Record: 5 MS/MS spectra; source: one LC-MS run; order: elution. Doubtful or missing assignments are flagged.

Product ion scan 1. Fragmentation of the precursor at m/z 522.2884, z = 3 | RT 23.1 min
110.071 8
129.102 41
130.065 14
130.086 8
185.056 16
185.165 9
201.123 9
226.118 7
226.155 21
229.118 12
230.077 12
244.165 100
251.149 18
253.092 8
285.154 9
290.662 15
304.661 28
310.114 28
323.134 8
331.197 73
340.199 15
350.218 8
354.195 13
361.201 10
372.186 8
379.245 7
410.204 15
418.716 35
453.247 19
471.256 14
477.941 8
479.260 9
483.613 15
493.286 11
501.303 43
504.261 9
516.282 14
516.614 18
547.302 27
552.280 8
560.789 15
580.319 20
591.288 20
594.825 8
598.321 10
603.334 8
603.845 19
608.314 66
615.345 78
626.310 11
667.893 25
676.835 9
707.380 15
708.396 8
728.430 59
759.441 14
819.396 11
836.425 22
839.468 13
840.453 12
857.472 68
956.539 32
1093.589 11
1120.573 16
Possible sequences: {"DNKLHVEINGISPK with an M+1 precursor": "99%"}
Modifications: none | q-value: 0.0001 | Measured neutral mass: 1563.843 Da (M+1 peak)
Assignments:
- 244.165: y2
- 615.345: y6
- 331.197: y3
- 857.472: y8
- 608.314: b5
- 728.430: y7
- 501.303: y5
- 129.102: y1-H2O
- 418.716: b7 2+
- 956.539: y9
- 304.661: b5 2+
- 547.302: y10 2+
- 667.893: y12 2+
- 836.425: b7
- 226.155: y2-H2O
- 591.288: b5-NH3
- 580.319: a5
- 453.247: b4-H2O
- 603.845: y11 2+
- 251.149: int(LH)
- 516.614: precursor-NH3 3+ iso1
- 1120.573: b10
- 707.380: b6
- 410.204: b7-NH3 2+
- 483.613: y13 3+
- 560.789: b10 2+
- 471.256: b4
- 516.282: precursor-NH3 3+
- 839.468: y8-H2O
- 354.195: b6 2+
- 229.118: int(VE)
- 230.077: b2
- 1093.589: y10
- 493.286: int(NKLH)
- 819.396: b7-NH3
- 598.321: y6-NH3
- 285.154: int(ING)
- 479.260: int(LHVE)
- 201.123: int(IS)
- 130.086: y1-NH3
- 110.071: H immonium
- 350.218: int(LHV)
- 552.280: b10-NH3 2+
- 372.186: int(NGIS)
- 379.245: int(KLH)

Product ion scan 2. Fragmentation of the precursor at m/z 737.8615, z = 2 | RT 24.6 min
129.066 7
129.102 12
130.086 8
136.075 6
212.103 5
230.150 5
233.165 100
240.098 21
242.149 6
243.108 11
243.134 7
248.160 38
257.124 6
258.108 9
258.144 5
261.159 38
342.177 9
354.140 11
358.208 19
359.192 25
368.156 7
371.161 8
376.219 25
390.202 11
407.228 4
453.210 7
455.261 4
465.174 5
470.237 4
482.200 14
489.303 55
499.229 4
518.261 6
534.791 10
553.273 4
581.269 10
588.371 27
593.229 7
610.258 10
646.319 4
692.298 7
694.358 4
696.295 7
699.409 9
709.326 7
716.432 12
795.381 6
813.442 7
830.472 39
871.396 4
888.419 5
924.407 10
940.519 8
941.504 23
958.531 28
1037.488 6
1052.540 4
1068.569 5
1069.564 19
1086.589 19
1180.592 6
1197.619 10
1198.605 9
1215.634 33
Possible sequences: no reliable match
Measured neutral mass: 1473.708 Da

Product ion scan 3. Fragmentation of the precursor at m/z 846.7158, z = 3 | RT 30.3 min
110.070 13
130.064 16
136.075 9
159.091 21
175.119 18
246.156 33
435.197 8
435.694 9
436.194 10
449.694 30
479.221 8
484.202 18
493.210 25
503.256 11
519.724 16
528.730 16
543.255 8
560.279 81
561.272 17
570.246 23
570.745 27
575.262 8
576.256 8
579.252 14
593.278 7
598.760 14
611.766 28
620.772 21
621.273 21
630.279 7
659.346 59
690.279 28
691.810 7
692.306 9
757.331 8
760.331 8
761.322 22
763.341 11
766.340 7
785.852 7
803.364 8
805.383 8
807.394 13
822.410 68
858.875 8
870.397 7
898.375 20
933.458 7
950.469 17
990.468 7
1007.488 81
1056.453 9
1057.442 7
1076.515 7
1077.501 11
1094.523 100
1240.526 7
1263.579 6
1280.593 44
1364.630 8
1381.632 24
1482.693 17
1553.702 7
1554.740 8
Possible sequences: {"(fo)-NNYRNAHSATTWSGQYVGGAEAR": "85%", "anything else": "15%"}
Modifications: formylation on the N-terminus | Mass error: -6.9 ppm | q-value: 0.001 | Measured neutral mass: 2537.126 Da
Assignments:
- 1094.523: y11
- 1007.488: y10
- 560.279: y6
- 822.410: y8
- 659.346: y7
- 1280.593: y12
- 246.156: y2
- 449.694: b7 2+
- 570.745: b10-NH3 2+
- 493.210: b8 2+
- 1381.632: y13
- 570.246: b10-H2O 2+
- 761.322: b6
- 621.273: b11-NH3 2+
- 159.091: W immonium
- 620.772: b11-H2O 2+
- 898.375: b7
- 175.119: y1
- 484.202: b8-H2O 2+
- 950.469: y9
- 1482.693: y14
- 528.730: b9 2+
- 519.724: b9-H2O 2+
- 579.252: b10 2+
- 110.070: H immonium
- 1077.501: y11-NH3
- 503.256: y5
- 1056.453: b9
- 136.075: Y immonium
- 805.383: y8-NH3
- 757.331: b13-H2O 2+
- 543.255: y6-NH3
- 1364.630: y13-NH3
- 576.256: b4
- 858.875: b15 2+
- 766.340: b13 2+
- 785.852: b14-H2O 2+
- 990.468: y10-NH3
- 933.458: y9-NH3
- 1240.526: b11-H2O
- 870.397: a7
- 1076.515: y11-H2O
- 1263.579: y12-NH3

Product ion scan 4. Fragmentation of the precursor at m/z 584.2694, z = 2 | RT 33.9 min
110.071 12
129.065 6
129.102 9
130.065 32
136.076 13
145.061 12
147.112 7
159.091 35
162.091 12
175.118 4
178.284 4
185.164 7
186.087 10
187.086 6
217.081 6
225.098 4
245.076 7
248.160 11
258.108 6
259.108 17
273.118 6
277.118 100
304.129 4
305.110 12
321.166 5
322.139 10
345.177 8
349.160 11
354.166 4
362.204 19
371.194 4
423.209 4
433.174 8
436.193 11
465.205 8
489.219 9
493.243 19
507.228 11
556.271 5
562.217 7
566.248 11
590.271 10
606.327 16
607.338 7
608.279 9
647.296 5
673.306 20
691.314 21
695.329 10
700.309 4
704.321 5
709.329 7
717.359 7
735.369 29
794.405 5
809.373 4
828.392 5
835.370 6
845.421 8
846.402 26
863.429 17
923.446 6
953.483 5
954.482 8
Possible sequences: {"(ac)-DFQELMNTK": "85%", "anything else": "15%"}
Modifications: acetylation on the N-terminus | Mass error: -3.0 ppm | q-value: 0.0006 | Measured neutral mass: 1166.524 Da
Assignments:
- 277.118: a2
- 735.369: y6
- 846.402: y7-NH3
- 493.243: y4
- 362.204: y3
- 863.429: y7
- 606.327: y5
- 305.110: b2
- 248.160: y2
- 129.102: y1-H2O
- 845.421: y7-H2O
- 345.177: y3-NH3
- 433.174: b3
- 562.217: b4
- 147.112: y1
- 717.359: y6-H2O
- 258.108: int(QE)
- 423.209: y7-H2O 2+
- 371.194: int(QEL)

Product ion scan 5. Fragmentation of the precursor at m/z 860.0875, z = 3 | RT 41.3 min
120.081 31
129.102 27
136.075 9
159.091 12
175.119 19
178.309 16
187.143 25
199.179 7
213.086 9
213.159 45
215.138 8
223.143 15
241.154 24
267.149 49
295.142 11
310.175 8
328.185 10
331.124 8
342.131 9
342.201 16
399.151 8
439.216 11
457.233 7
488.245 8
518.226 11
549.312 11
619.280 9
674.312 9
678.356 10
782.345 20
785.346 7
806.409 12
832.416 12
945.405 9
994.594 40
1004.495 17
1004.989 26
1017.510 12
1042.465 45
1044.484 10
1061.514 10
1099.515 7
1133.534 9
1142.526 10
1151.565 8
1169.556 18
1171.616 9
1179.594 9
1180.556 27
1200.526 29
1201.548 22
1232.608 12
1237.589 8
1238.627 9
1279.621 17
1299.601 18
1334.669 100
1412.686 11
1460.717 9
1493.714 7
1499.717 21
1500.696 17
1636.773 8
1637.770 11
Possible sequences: {"(+26)-ITSENPDEGFKPSSGTVQELNFR": "35%", "anything else": "65%"}
Measured neutral mass: 2577.241 Da
Assignments:
- 1334.669: y12
- 213.159: a2
- 120.081: F immonium
- 1004.989: y18 2+ iso1
- 241.154: b2
- 175.119: y1
- 1169.556: y21 2+
- 1004.495: y18 2+
- 223.143: b2-H2O
- 806.409: y6
- 439.216: b4-H2O
- 549.312: y4
- 1061.514: y19 2+
- 678.356: y5
- 328.185: b3
- 674.312: int(PDEGFK)
- 342.131: int(PDE)
- 399.151: int(PDEG)
- 310.175: b3-H2O
- 331.124: int(SEN)
- 457.233: b4

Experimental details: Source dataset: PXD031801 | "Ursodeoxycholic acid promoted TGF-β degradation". Source organism: Mus musculus. Experimental condition: strain: HEK293T; material: immunoprecipitate from cells. Proteolysis: trypsin. Spectra were acquired by HCD fragmentation; the instrument was Orbitrap Fusion Lumos.